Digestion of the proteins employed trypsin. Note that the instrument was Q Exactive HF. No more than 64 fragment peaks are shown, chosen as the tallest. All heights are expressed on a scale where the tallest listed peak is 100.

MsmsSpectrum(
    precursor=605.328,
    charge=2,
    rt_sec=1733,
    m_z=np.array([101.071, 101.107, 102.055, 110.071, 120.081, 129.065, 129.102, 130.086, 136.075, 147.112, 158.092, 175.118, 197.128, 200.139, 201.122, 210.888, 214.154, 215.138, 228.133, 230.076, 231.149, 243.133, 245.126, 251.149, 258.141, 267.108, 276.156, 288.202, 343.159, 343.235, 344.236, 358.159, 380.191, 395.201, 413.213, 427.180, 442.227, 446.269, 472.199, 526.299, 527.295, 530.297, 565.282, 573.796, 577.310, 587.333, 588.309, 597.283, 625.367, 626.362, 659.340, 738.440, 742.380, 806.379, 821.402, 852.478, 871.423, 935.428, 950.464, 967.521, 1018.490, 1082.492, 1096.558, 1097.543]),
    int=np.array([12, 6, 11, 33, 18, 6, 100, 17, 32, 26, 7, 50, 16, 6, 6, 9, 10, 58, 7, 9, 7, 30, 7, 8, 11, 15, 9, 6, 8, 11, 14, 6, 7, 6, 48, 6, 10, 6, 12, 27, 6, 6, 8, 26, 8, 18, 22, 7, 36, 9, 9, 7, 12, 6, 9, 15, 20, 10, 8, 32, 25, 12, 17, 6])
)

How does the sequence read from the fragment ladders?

For the precursor at m/z 605.328 in charge state 2+, the neutral mass is 1208.641 Da.

y ladder, starting at 19.018 for water plus a proton, read from the C-terminus:
y1 147.112: +128.094 = K
y2 276.156: +129.044 = E
y3 413.213: +137.057 = H
y4 526.299: +113.086 = L/I
y5 625.367: +99.068 = V
y6 738.440: +113.073 = L/I
y7 852.478: +114.038 = N
y8 967.521: +115.043 = D
y9 1096.558: +129.037 = E
Subtract the last y ion from the whole peptide (MH+): 113.09 = L/I

b ladder from the N-terminus, baseline proton = 1.007:
b2 243.133: +242.126 = a gap that may be E + L/I, or K + N (this step gives no order)
b3 358.159: +115.026 = D
b4 472.199: +114.040 = N

Answer: the peptide is IEDNIVIHEK, with calculated mass 1208.640 Da. These steps cannot tell L from I.

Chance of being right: 99%
Labelled peaks: 147.112 [y1], 276.156 [y2], 413.213 [y3], 526.299 [y4], 625.367 [y5], 738.440 [y6], 852.478 [y7], 967.521 [y8], 1096.558 [y9], 243.133 [b2], 358.159 [b3], 472.199 [b4], 129.102 [y1-H2O], 130.086 [y1-NH3], 258.141 [y2-H2O], 395.201 [y3-H2O], 215.138 [a2], 343.159 [internal DNI], 380.191 [internal IHE], 442.227 [internal DNIV], 101.107 [immonium K], 102.055 [immonium E], 110.071 [immonium H]